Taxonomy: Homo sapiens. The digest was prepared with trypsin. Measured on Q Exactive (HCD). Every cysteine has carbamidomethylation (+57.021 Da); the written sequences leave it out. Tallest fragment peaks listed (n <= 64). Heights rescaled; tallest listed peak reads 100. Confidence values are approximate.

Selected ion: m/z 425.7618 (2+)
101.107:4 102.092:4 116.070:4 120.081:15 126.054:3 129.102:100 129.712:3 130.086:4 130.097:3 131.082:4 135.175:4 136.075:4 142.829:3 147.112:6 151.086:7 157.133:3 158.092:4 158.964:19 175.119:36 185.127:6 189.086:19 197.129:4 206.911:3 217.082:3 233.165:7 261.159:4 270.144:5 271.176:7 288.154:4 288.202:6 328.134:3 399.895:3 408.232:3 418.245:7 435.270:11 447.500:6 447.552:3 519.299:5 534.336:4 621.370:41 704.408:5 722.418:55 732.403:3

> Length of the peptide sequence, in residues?
Peptide length = 7 residues.

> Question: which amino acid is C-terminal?
The residue is arginine (R).

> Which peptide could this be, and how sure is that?
KTSVFIR - 99%

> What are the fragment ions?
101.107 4 a1+
102.092 4 unknown
116.070 4 unknown
120.081 15 Imm-F
126.054 3 unknown
129.102 100 unknown
129.712 3 unknown
130.086 4 unknown
130.097 3 unknown
131.082 4 unknown
135.175 4 unknown
136.075 4 unknown
142.829 3 unknown
147.112 6 unknown
151.086 7 unknown
157.133 3 unknown
158.092 4 y1-NH3+
158.964 19 unknown
175.119 36 y1+
185.127 6 unknown
189.086 19 int TS
197.129 4 unknown
206.911 3 unknown
217.082 3 unknown
233.165 7 int FI-CO
261.159 4 int FI
270.144 5 int TSV-H2O
271.176 7 y2-NH3+
288.154 4 int TSV
288.202 6 y2+
328.134 3 unknown
399.895 3 unknown
408.232 3 unknown
418.245 7 y3-NH3+
435.270 11 y3+
447.500 6 unknown
447.552 3 unknown
519.299 5 unknown
534.336 4 y4+
621.370 41 y5+
704.408 5 y6-H2O+
722.418 55 y6+
732.403 3 unknown

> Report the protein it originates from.
Mucin-5B (MUC5B, Q9HC84), residues 1007 to 1013.

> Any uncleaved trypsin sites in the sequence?
1 left uncut: after K1.

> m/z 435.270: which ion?
At m/z 435.270: y3+, corresponding to the last 3 residues (FIR), charge 1+.

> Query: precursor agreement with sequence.
The calculated m/z is 425.7609, so the error is +2.1 ppm.